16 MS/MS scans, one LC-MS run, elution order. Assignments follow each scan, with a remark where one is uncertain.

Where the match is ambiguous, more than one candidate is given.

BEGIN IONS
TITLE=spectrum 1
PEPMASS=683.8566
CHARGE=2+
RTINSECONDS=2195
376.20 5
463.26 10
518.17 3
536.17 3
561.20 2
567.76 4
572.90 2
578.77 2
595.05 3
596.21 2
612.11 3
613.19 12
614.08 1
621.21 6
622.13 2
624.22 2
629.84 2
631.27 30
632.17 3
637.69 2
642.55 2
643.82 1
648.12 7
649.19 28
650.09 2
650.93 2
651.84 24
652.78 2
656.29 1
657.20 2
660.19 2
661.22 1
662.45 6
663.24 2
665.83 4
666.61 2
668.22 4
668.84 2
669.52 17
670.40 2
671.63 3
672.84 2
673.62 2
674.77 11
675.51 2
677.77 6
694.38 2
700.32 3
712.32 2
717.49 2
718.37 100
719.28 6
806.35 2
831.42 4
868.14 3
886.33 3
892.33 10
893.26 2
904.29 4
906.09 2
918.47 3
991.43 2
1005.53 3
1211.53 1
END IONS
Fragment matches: 376.20 y1+, 463.26 y2+, 518.17 b5-H2O+, 536.17 b5+, 567.76 y9++, 631.27 b6-H2O+, 632.17 b6-H2O+ iso1, 649.19 b6+, 650.09 b6+ iso1, 674.77 precursor-H2O++, 700.32 y5-H2O+, 718.37 y5+, 719.28 y5+ iso1, 831.42 y6+, 886.33 b9-H2O+, 904.29 b9+, 918.47 y7+, 1005.53 y8+
Leading candidate: MTESSLPSASK[TMT6plex]
How sure: 99%

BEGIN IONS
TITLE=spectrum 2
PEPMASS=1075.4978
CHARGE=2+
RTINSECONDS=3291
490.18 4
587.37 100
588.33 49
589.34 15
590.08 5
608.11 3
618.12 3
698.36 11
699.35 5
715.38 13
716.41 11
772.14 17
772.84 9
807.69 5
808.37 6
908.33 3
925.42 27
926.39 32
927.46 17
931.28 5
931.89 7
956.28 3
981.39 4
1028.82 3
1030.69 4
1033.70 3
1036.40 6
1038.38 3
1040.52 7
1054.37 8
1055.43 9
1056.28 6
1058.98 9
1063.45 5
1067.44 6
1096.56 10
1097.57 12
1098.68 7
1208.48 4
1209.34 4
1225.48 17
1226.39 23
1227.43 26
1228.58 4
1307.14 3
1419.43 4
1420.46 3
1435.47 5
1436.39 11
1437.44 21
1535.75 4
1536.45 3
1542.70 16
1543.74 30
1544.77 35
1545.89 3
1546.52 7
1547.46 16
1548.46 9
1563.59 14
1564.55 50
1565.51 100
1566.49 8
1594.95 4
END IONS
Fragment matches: 490.18 y3+, 587.37 y4+, 588.33 y4+ iso1, 590.08 b5-H2O+, 608.11 b5+, 698.36 y5-NH3+, 699.35 y5-NH3+ iso1, 715.38 y5+, 772.14 y13++, 925.42 y7+, 1036.40 b9-H2O+, 1054.37 b9+, 1096.56 y9+, 1225.48 y10+ or b11+, 1435.47 b13+, 1542.70 y13+, 1546.52 b14-NH3+, 1563.59 b14+
Leading candidate: C[Carbamidomethyl]ESC[Carbamidomethyl]APGYEGNPIQPGGK[TMT6plex]
How sure: 99%

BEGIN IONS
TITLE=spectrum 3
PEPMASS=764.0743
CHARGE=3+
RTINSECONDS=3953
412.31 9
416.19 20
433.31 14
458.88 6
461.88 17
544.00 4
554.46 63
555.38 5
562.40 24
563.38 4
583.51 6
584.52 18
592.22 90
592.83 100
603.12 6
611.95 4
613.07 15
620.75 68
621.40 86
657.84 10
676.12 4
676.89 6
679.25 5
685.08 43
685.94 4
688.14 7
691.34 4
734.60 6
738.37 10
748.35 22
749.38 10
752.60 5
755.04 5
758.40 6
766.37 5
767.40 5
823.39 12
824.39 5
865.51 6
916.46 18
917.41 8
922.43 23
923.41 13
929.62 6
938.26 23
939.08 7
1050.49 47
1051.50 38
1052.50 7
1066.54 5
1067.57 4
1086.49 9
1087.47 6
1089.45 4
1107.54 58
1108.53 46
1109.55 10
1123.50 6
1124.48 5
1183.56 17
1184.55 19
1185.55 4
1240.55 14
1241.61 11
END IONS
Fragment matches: 412.31 b7++, 416.19 b2+, 433.31 y2+, 458.88 y7++, 461.88 b8++, 554.46 b10++, 562.40 y3+, 563.38 y3+ iso1, 592.22 y10++, 620.75 y11++, 685.08 y12++, 691.34 y4+, 738.37 a6+, 748.35 y5+, 749.38 y5+ iso1, 766.37 b6+, 823.39 b7+, 824.39 b7+ iso1, 916.46 y7+, 917.41 y7+ iso1, 922.43 b8+, 923.41 b8+ iso1, 938.26 y18++, 1050.49 b9+, 1051.50 b9+ iso1, 1086.49 y9+, 1087.47 y9+ iso1, 1107.54 b10+, 1108.53 b10+ iso1, 1183.56 y10+, 1240.55 y11+, 1241.61 y11+ iso1
Leading candidate: [TMT6plex]-GEPGPVGVQGPP[Oxidation]GPAGEEGK[TMT6plex]
How sure: 70%

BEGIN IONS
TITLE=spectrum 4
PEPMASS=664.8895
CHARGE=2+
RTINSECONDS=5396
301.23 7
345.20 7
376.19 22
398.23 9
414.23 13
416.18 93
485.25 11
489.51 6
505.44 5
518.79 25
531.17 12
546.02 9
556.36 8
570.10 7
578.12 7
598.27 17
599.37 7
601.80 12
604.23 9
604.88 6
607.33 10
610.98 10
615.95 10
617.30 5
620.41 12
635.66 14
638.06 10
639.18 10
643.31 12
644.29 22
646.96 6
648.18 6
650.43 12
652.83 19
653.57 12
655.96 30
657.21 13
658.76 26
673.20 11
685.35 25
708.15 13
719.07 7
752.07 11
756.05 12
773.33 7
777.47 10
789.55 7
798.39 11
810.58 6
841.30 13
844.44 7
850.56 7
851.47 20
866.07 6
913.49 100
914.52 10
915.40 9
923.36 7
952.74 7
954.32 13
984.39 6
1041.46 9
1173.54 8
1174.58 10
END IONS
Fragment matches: 301.23 b1+, 398.23 y3-H2O+, 414.23 b2+, 416.18 y3+, 485.25 b3+, 531.17 y4+, 556.36 b4+, 644.29 y5+, 655.96 precursor-H2O++, 685.35 b5+, 773.33 y6+, 798.39 b6+, 844.44 y7+, 913.49 b7+, 914.52 b7+ iso1, 915.40 y8+, 1041.46 b8+
Leading candidate: [TMT6plex]-ALAAELN[Deamidated]QLR
How sure: 99%

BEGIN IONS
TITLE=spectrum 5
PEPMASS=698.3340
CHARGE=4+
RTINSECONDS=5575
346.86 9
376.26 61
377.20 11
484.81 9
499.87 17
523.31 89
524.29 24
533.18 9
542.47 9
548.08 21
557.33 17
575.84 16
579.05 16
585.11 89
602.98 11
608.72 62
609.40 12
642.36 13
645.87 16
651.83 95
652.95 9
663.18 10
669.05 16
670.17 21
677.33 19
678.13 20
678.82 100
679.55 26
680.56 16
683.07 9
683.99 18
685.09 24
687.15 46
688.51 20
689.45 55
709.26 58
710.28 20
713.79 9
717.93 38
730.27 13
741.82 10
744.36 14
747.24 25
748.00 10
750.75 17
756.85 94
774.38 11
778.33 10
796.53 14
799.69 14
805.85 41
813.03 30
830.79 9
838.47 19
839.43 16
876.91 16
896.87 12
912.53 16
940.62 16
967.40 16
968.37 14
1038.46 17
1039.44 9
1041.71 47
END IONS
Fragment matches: 376.26 y1+, 377.20 y1+ iso1, 499.87 b7++, 523.31 y2+, 524.29 y2+ iso1, 557.33 b8++, 585.11 b13+++, 608.72 b14+++, 651.83 b15+++, 678.82 b10++, 709.26 y3+, 710.28 y3+ iso1, 717.93 y9++, 744.36 b11++, 756.85 b17+++, 774.38 b5+, 805.85 b18+++, 813.03 b12++, 838.47 y4+, 876.91 b13++, 896.87 y12++, 912.53 b14++, 940.62 y13++, 967.40 y5+, 1038.46 y6+, 1039.44 y6+ iso1, 1041.71 b16++
Leading candidate: [TMT6plex]-SQLESHSDQN[Deamidated]MHQAEEWFK[TMT6plex]
How sure: 75%
Not ruled out: [TMT6plex]-SQLESHSDQ[Deamidated]NMHQAEEWFK[TMT6plex] - 20%
Positional isomers that this scan does not fully resolve.

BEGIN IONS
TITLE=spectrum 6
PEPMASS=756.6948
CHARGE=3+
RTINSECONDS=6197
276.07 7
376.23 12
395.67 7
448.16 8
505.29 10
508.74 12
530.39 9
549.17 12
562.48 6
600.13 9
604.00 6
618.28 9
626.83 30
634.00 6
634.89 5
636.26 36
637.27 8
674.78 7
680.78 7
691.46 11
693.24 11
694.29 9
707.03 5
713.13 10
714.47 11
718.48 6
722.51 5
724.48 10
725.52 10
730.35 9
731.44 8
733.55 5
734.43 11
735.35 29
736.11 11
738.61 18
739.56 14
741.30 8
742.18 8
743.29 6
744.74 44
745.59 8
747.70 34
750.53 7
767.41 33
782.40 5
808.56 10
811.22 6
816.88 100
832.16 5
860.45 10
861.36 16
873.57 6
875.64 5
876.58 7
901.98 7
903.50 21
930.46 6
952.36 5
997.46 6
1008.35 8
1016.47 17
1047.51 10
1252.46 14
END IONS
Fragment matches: 276.07 y2+, 448.16 y4+, 508.74 b8++, 549.17 y5+, 626.83 y11++, 636.26 y6+, 693.24 b5+, 735.35 y7+, 767.41 b12++, 816.88 b13++, 860.45 b14++, 901.98 b15-H2O++, 903.50 b7+, 930.46 b16-H2O++, 1016.47 b8+, 1047.51 b18++, 1252.46 y11+
Leading candidate: [TMT6plex]-SGFGDPLIC[Carbamidomethyl]DNQVSTGDTR
How sure: 99%

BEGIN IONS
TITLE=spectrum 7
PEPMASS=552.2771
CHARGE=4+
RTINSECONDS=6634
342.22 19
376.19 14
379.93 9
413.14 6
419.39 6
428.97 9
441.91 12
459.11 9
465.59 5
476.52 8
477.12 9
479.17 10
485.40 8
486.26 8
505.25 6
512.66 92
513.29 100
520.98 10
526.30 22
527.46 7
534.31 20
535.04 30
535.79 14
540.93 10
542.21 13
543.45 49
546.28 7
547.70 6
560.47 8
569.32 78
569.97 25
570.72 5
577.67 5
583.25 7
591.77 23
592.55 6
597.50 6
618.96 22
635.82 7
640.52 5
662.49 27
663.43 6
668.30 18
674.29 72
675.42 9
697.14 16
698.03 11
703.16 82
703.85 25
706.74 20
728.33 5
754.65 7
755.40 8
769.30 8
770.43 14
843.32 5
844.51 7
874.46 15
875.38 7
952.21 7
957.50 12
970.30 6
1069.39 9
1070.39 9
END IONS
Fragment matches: 342.22 b6++, 512.66 y9++, 526.30 b10-H2O++ or a5+, 535.04 b10++, 569.32 y10++, 591.77 b11++, 618.96 y11++, 640.52 b12++, 662.49 y12++, 674.29 y18+++, 703.16 y19+++, 970.30 b9+, 1069.39 b10+
Leading candidate: VSDDHEEASVLPLLHAGFNR
How sure: 99%

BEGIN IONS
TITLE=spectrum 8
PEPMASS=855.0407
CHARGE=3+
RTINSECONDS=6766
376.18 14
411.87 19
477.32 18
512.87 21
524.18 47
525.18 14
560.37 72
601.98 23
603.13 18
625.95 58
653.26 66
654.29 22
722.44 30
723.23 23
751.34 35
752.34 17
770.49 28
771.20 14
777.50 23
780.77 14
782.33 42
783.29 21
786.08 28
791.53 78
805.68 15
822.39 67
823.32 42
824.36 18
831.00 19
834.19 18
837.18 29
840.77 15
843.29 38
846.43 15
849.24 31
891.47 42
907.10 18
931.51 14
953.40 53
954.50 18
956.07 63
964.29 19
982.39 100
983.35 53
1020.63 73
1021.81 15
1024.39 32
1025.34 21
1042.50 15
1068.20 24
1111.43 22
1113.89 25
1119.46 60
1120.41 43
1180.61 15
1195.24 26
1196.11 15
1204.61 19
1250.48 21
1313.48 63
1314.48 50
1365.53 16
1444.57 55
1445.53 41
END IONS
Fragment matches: 376.18 b4++, 477.32 b6++, 512.87 b7++, 524.18 y3+, 525.18 y3+ iso1, 560.37 y8++, 625.95 y9++, 653.26 y4+, 654.29 y4+ iso1, 751.34 b4+, 752.34 b4+ iso1, 770.49 y12++, 782.33 y5+, 783.29 y5+ iso1, 791.53 b12++, 805.68 y13++, 822.39 b5+, 823.32 b5+ iso1, 849.24 precursor-H2O+++, 891.47 b14++, 907.10 y15++, 953.40 b6+, 954.50 b6+ iso1, 956.07 b15++, 964.29 y7-H2O+, 982.39 y7+, 983.35 y7+ iso1, 1020.63 b16++, 1024.39 b7+, 1025.34 b7+ iso1, 1111.43 b8+, 1113.89 b17++, 1119.46 y8+, 1120.41 y8+ iso1, 1195.24 b18++, 1250.48 y9+, 1313.48 b10+, 1314.48 b10+ iso1, 1365.53 y10+, 1444.57 b11+, 1445.53 b11+ iso1
Leading candidate: [TMT6plex]-TQYEAMASSN[Deamidated]MHEAEEWYR
How sure: 99%

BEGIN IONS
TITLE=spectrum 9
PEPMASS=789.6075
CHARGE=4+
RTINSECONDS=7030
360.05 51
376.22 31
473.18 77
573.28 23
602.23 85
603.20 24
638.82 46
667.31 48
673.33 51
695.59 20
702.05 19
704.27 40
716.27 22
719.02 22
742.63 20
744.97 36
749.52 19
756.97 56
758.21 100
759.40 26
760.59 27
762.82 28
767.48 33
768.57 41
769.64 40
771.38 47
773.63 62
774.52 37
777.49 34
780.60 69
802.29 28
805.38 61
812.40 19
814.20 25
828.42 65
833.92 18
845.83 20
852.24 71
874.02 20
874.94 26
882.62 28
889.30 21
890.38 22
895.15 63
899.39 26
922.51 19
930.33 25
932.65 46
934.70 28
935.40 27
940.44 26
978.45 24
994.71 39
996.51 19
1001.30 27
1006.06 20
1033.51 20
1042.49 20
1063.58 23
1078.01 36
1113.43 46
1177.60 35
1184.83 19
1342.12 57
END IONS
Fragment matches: 360.05 y3+, 473.18 y4+, 573.28 a3+ or b8++, 602.23 y5+, 603.20 y5+ iso1, 638.82 b9++, 673.33 y6+, 704.27 b10++, 716.27 b4+, 773.63 y15++, 802.29 y7+, 805.38 b12++, 833.92 b13++, 874.94 y17++, 890.38 b14-H2O++, 899.39 b14++, 930.33 y8+, 934.70 b15++, 940.44 y18++, 978.45 b16++, 1001.30 y9+, 1006.06 y19++, 1033.51 b17-H2O++, 1042.49 b17++, 1063.58 y20++, 1078.01 b18++, 1113.43 b19++, 1177.60 b20++, 1184.83 y22++, 1342.12 b23++
Leading candidate: [TMT6plex]-KQDDADQDMMMAGMASQAAQEAEINAR
How sure: 50%
Not ruled out: K[TMT6plex]QDDADQDMMMAGMASQAAQEAEINAR - 50%
Positional isomers that this scan does not fully resolve.

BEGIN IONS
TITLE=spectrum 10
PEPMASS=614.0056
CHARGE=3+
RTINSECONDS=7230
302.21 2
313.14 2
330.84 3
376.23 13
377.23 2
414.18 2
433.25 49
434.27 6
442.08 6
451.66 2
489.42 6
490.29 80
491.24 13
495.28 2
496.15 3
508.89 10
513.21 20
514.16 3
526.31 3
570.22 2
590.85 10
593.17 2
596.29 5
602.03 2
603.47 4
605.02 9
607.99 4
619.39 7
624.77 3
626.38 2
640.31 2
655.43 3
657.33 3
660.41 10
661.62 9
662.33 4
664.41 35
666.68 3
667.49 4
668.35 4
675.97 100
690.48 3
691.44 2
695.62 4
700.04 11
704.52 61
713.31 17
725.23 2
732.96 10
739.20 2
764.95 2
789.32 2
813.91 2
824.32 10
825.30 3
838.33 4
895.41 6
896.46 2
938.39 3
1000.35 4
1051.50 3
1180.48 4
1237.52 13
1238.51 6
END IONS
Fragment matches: 313.14 b3+, 376.23 y1+, 377.23 y1+ iso1, 414.18 a4+, 433.25 y2+, 434.27 y2+ iso1, 442.08 b4+, 490.29 y3+, 491.24 y3+ iso1, 495.28 b5-H2O+, 496.15 b5-NH3+, 508.89 y8++, 513.21 b5+, 514.16 b5+ iso1, 526.31 b10++, 590.85 b11++, 603.47 y4+, 619.39 b12++, 660.41 y5+, 664.41 y11++, 675.97 b13++, 700.04 y12++, 704.52 b14++, 725.23 b7+, 732.96 b15++, 789.32 y6+, 813.91 y14++, 824.32 b8+, 825.30 b8+ iso1, 938.39 b9+, 1051.50 b10+, 1180.48 b11+, 1237.52 b12+, 1238.51 b12+ iso1
Leading candidate: VNVEAPDVNLEGLGGK[TMT6plex]
How sure: 99%

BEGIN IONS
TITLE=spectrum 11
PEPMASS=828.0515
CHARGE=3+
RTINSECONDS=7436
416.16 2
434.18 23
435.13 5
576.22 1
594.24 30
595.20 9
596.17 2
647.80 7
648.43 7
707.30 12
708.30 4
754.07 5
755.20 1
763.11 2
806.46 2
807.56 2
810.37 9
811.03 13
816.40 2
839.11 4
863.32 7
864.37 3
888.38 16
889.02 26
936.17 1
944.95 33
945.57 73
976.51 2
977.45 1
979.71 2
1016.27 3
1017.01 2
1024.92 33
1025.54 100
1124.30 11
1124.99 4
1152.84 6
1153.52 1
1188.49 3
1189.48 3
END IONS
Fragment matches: 416.16 y4-H2O+, 434.18 y4+, 435.13 y4+ iso1, 594.24 y5+, 595.20 y5+ iso1, 647.80 b11++, 707.30 y6+, 708.30 y6+ iso1, 754.07 b13++, 806.46 y7+, 807.56 y7+ iso1, 810.37 b14++, 839.11 b15++, 863.32 y8+, 864.37 y8+ iso1, 888.38 b16++, 944.95 b17++, 976.51 y9+, 977.45 y9+ iso1, 1024.92 b18++, 1124.30 b20++, 1152.84 b21++, 1188.49 y11+, 1189.48 y11+ iso1
Leading candidate: [TMT6plex]-APDAGGC[Carbamidomethyl]LHADPDLGVLC[Carbamidomethyl]PTGC[Carbamidomethyl]
How sure: 90%

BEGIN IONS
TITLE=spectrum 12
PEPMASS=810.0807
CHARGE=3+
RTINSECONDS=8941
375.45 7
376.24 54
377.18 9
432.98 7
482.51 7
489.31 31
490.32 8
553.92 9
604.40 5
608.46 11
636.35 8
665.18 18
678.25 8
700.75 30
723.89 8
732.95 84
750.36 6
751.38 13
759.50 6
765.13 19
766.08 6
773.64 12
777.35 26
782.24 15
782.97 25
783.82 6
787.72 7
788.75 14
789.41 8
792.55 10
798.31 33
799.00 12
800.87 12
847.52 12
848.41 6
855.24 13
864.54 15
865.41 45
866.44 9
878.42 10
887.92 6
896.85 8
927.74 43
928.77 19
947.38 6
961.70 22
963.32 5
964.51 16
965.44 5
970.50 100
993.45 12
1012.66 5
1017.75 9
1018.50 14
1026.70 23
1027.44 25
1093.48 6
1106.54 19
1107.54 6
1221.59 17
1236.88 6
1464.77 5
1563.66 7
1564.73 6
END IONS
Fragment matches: 376.24 y1+, 377.18 y1+ iso1, 489.31 y2+, 490.32 y2+ iso1, 553.92 b8++, 604.40 y8++, 636.35 y3+, 678.25 b4+, 723.89 b11-H2O++, 732.95 b11++, 751.38 y4+, 759.50 b5-H2O+, 773.64 b12-H2O++, 777.35 b5+, 782.24 b12++, 865.41 y5+, 866.44 y5+ iso1, 878.42 b6+, 887.92 b14-H2O++, 896.85 b14++, 947.38 y6-NH3+, 961.70 b15-H2O++, 964.51 y6+, 970.50 b15++, 993.45 b7+, 1027.44 b16++, 1093.48 y7+, 1106.54 b8+, 1107.54 b8+ iso1, 1221.59 b9+, 1464.77 b11+, 1563.66 b12+, 1564.73 b12+ iso1
Leading candidate: [TMT6plex]-TFAEVTDLDNEVNN[Deamidated]M[Oxidation]LK[TMT6plex]
How sure: 50%
Not ruled out: [TMT6plex]-TFAEVTDLDNEVN[Deamidated]NM[Oxidation]LK[TMT6plex] - 45%
Positional isomers that this scan does not fully resolve.

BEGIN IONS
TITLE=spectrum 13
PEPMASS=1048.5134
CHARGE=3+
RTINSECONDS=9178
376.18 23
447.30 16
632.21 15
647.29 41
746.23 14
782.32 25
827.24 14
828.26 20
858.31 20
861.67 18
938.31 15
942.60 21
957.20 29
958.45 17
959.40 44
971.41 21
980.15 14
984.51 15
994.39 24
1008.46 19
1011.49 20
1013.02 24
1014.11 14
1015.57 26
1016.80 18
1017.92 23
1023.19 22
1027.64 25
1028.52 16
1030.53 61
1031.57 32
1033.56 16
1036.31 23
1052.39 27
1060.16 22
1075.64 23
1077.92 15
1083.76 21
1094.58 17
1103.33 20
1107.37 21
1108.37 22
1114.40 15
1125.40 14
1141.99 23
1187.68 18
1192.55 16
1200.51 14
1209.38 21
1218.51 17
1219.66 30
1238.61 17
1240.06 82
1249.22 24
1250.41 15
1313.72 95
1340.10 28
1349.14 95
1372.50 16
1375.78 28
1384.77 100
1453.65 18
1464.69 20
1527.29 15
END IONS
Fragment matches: 376.18 y1+, 447.30 y2+, 647.29 y4+, 861.67 y6+, 938.31 y22+++, 1013.02 b17++, 1052.39 b9-H2O+, 1077.92 b18++, 1141.99 b19++, 1192.55 b20++, 1218.51 y9+, 1240.06 b21-H2O++, 1249.22 b21++, 1313.72 b22++, 1349.14 b23++, 1375.78 b24-H2O++, 1384.77 b24++
Leading candidate: SFPSYYTSHVQEEQIEVEETIEAAK[TMT6plex]
How sure: 90%

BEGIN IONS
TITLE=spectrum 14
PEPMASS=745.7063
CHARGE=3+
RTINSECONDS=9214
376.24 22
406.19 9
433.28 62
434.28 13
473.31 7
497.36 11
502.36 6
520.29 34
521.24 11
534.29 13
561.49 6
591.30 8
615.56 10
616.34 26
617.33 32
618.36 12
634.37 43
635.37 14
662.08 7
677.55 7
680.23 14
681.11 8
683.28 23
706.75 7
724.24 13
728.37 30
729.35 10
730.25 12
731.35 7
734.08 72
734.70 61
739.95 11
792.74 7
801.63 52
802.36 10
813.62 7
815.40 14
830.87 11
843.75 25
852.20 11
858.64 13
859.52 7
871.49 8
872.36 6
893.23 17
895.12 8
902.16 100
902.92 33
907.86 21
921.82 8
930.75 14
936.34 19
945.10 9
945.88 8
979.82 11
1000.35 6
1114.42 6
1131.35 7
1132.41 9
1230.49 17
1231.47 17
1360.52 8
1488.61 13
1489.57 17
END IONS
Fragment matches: 376.24 y1+, 433.28 y2+, 434.28 y2+ iso1, 502.36 y3-H2O+, 520.29 y3+, 521.24 y3+ iso1, 617.33 y4-NH3+, 618.36 y4-NH3+ iso1, 634.37 y4+, 635.37 y4+ iso1, 680.23 b14++, 683.28 y10++, 724.24 b9-H2O+, 739.95 precursor-H2O+++, 801.63 b16++, 858.64 b17++, 871.49 b10+, 902.16 b18++, 930.75 b19++, 945.10 y16-H2O++, 1000.35 b11+, 1131.35 b12+, 1230.49 b13+, 1488.61 b15+
Leading candidate: VAGTGEGGLEEMVEELNSGK[TMT6plex]
How sure: 90%

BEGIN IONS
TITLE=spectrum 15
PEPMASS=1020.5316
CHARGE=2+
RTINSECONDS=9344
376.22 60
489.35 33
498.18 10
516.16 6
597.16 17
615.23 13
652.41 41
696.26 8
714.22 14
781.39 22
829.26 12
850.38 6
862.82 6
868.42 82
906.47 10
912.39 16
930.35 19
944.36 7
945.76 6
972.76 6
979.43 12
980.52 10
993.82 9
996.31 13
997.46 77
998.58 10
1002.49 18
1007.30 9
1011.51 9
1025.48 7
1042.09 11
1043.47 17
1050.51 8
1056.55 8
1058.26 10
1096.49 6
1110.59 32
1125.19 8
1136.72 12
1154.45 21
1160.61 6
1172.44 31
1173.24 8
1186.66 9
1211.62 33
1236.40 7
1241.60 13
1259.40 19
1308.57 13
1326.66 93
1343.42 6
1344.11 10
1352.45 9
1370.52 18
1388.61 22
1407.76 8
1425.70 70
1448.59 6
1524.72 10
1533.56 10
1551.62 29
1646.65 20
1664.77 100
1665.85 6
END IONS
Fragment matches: 376.22 y1+, 489.35 y2+, 498.18 b5-H2O+, 516.16 b5+, 597.16 b6-H2O+, 615.23 b6+, 652.41 y3+, 696.26 b7-H2O+, 714.22 b7+, 781.39 y4+, 829.26 b8+, 850.38 y5-H2O+, 862.82 y13++, 868.42 y5+, 906.47 y14++, 912.39 b9-H2O+, 930.35 b9+, 979.43 y6-H2O+, 997.46 y6+, 998.58 y6+ iso1, 1011.51 precursor-H2O++, 1025.48 b10-H2O+, 1043.47 b10+, 1110.59 y7+, 1154.45 b11-H2O+, 1172.44 b11+, 1173.24 b11+ iso1, 1211.62 y8+, 1241.60 b12-H2O+, 1259.40 b12+, 1308.57 y9-H2O+, 1326.66 y9+, 1370.52 b13-H2O+, 1388.61 b13+, 1407.76 y10-H2O+, 1425.70 y10+, 1524.72 y11+, 1533.56 b14-H2O+, 1551.62 b14+, 1646.65 b15-H2O+, 1664.77 b15+, 1665.85 b15+ iso1
Leading candidate: EVSEAVVDTLESEYLK[TMT6plex]
How sure: 99%

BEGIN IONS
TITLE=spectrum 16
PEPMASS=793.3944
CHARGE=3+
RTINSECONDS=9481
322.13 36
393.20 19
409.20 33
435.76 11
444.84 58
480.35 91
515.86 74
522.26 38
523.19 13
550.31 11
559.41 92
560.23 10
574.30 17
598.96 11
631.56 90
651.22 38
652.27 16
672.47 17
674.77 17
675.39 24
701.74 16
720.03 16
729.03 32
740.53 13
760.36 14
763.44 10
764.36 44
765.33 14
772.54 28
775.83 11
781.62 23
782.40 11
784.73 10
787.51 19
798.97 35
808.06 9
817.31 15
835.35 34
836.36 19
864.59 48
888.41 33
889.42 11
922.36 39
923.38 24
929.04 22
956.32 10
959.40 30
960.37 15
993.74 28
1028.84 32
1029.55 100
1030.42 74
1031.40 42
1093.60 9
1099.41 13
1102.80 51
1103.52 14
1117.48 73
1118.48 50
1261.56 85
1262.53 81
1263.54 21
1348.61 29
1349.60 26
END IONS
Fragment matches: 322.13 y2+, 393.20 y3+, 522.26 y4+, 523.19 y4+ iso1, 550.31 b11-H2O++, 559.41 b11++, 574.30 b4+, 598.96 b12-H2O++, 631.56 y11++, 651.22 y5+, 652.27 y5+ iso1, 672.47 b13++, 674.77 y12++, 720.03 b14-H2O++, 729.03 b14++, 760.36 b6+, 763.44 b15-H2O++, 764.36 y6+, 765.33 y6+ iso1, 772.54 b15++ or y15-H2O++, 781.62 y15++, 787.51 precursor-H2O+++, 798.97 b16-H2O++, 808.06 b16++, 817.31 b7+, 835.35 y7+, 836.36 y7+ iso1, 864.59 b17++, 888.41 b8+, 889.42 b8+ iso1, 922.36 y8+, 923.38 y8+ iso1, 929.04 b18++, 959.40 b9+, 960.37 b9+ iso1, 993.74 b19++, 1028.84 b20++, 1093.60 b21-H2O++, 1102.80 b21++, 1117.48 b11+, 1118.48 b11+ iso1, 1261.56 y11+, 1262.53 y11+ iso1, 1348.61 y12+, 1349.60 y12+ iso1
Leading candidate: [TMT6plex]-SEGAGEGAAASPELSALEEAFR
How sure: 99%

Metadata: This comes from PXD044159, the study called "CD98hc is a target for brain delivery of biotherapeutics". The sample was obtained from Homo sapiens. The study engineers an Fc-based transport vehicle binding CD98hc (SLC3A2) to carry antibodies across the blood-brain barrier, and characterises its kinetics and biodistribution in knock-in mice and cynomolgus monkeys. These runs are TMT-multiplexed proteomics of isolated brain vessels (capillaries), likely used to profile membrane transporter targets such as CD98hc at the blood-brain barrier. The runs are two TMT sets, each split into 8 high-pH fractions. The proteins had been digested by trypsin. Recorded with CID fragmentation (instrument: Orbitrap Fusion). Low-resolution MS/MS; allow 0.5 m/z on fragment masses.